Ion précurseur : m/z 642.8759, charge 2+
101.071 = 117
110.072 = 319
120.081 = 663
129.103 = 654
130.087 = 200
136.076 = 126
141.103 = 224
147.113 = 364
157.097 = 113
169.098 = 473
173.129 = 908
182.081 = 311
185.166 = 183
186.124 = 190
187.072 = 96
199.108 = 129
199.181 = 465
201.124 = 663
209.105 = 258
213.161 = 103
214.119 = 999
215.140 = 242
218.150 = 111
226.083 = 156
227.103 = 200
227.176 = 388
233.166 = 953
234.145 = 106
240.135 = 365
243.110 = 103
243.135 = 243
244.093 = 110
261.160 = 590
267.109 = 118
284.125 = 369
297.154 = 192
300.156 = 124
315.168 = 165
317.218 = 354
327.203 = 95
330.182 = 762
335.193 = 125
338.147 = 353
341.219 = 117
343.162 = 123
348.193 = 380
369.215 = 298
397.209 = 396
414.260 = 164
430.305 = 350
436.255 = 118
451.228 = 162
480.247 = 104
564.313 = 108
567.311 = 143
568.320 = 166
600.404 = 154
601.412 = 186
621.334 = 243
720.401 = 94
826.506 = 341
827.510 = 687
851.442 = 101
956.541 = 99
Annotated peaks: {"y2-NH3+": 201.12, "a2+": 199.18, "b2+": 227.18, "y3+": 317.22, "y4+": 430.31, "y2+": 218.15}
Matches:
  ILVEAAEEIVKA 90%
Formula: C58H101N13O19
Calculated mass: 1283.7337 Da
Precursor error: +2.8 ppm
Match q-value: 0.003
Protein's organism: Neurospora crassa
Observed mass: 1283.737 Da
Order taken from the database: V3-E8, K11-A12

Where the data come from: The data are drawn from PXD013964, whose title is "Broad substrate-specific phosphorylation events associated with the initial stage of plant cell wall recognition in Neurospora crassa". Sample species: Neurospora crassa. Experimental condition: strain: FGSC 2489; genotype: wild type; medium: Vogel's salts, pre-grown on 2% sucrose; treatment: D-xylose; dose: 2 mM; time: 2 minute. Cleaved with trypsin. Note that the instrument was Q Exactive.